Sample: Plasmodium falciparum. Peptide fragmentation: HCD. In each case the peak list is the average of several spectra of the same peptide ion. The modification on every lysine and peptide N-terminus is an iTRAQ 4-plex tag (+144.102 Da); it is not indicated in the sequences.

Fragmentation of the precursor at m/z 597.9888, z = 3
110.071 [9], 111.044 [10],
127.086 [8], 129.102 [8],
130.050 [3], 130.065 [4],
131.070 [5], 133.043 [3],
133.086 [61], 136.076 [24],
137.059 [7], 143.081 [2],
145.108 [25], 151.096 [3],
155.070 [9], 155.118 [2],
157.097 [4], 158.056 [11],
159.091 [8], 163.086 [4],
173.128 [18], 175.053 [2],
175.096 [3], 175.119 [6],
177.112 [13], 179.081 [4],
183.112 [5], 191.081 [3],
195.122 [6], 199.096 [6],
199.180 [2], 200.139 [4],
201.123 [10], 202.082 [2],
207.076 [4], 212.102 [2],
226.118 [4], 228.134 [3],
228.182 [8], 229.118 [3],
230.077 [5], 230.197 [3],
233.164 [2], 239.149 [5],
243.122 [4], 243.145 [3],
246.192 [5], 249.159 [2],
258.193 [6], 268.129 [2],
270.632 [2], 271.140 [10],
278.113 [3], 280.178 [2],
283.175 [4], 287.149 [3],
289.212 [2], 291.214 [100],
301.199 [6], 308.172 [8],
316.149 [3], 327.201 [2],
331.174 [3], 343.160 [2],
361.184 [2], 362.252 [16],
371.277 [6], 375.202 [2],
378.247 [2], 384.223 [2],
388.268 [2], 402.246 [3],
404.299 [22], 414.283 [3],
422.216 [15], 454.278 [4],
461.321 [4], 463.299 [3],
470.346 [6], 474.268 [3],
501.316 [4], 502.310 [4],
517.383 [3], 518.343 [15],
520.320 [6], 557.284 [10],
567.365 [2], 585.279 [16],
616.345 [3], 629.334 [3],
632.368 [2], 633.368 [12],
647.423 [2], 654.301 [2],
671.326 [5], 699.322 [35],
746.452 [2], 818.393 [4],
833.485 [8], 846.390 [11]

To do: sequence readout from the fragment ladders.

The precursor sits at m/z 597.9888 with charge 3+, so the neutral mass is 1790.945 Da.

y ladder (C-terminus first), start = water + proton (19.018):
y1 291.214: +272.196 = K(+144.10)
y2 404.299: +113.085 = L/I
y3 518.343: +114.044 = N
y4 633.368: +115.025 = D
y5 746.452: +113.084 = L/I
y6 833.485: +87.033 = S
Whole peptide (MH+) minus the last y ion: 958.47 = an open gap

The b ladder begins at 1.007 (a proton) and is read from the N-terminus:
b1 308.172: +307.165 = Y with the terminal +144.10
b2 422.216: +114.044 = N
b3 585.279: +163.063 = Y
b4 699.322: +114.043 = N
b5 846.390: +147.068 = F

Given the precursor mass, the b ion at 846.390 and the y ion at 833.485 break bonds that are 113.08 apart: L/I

The sequence assigned to this spectrum is YNYNFISIDNIK, and its computed mass is 1790.945 Da. The ladders do not distinguish L from I.

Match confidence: firm
Peak labels: y1 at 291.214; y2 at 404.299; y3 at 518.343; y4 at 633.368; y5 at 746.452; y6 at 833.485; b1 at 308.172; b2 at 422.216; b3 at 585.279; b4 at 699.322; b5 at 846.390; y3-NH3 at 501.316; y4-NH3 at 616.345; a1 at 280.178; a3 at 557.284; a4 at 671.326; a5 at 818.393; internal-SID at 316.149; internal-IDN at 343.160; internal-NFI at 375.202; immonium Y at 136.076; cleaved tag at 145.108